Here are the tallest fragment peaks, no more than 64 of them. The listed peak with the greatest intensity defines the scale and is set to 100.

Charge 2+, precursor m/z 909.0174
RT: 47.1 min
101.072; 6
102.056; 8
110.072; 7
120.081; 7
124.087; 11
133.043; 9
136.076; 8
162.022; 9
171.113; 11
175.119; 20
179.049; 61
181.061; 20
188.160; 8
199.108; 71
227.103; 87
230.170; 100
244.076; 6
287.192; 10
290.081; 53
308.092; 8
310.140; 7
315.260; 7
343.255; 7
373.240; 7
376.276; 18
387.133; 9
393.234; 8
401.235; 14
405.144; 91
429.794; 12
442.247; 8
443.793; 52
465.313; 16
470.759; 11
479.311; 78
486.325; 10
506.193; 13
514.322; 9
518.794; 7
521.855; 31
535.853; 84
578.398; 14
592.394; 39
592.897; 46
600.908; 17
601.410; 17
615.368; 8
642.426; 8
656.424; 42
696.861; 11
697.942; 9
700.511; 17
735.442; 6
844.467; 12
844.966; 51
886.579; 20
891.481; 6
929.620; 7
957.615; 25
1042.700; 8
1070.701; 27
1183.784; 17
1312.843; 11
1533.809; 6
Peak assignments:
y1	179.049
y2	308.092
y3	405.144
y4	506.193
b1	343.255
b2	700.511
b4	886.579
b5	957.615
b6	1070.701
b6++	535.853
b7	1183.784
b7++	592.394
b8++	656.424
y2-H2O	290.081
y3-H2O	387.133
b9-H2O++	697.942
a1	315.260
a5	929.620
a6	1042.700
K(+229.16)GEA internal	615.368
imm(Q)	101.072
imm(E)	102.056
imm(C(cam))	133.043
cleaved tag	230.170
b7++ M+1	592.897
Ranked matches:
1. (+229.16)-LK(+229.16)GEALLQTPEC(+57.02) (prob. 99%)
PTMs: a TMT 6/10/11-plex tag on the N-terminus, a TMT 6/10/11-plex tag on K2 and carbamidomethylation on C12 | Formula: C74[13C]8H139N17[15N]2O24S | Explained intensity: 50% | Cleavages seen: 10 of 11 | Protein match: Titin (Ttn, A2ASS6) | Residues: 13930-13941 | Protein's organism: Mus musculus

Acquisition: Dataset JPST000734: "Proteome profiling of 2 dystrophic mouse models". Sample from Mus musculus. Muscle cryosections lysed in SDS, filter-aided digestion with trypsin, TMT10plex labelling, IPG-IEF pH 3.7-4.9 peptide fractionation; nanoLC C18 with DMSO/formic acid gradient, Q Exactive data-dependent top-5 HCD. Experimental condition: strain: C57BL/6 background; material: tibialis anterior muscle; health: mixed: healthy and Duchenne muscular dystrophy models; time: 16 weeks of age; multiplexed genotypes: wild type, mdx, mdx52 (3 mice each); fraction: IEF fraction 52. Digestion of the proteins employed trypsin. How were the spectra acquired? On Q Exactive, using HCD.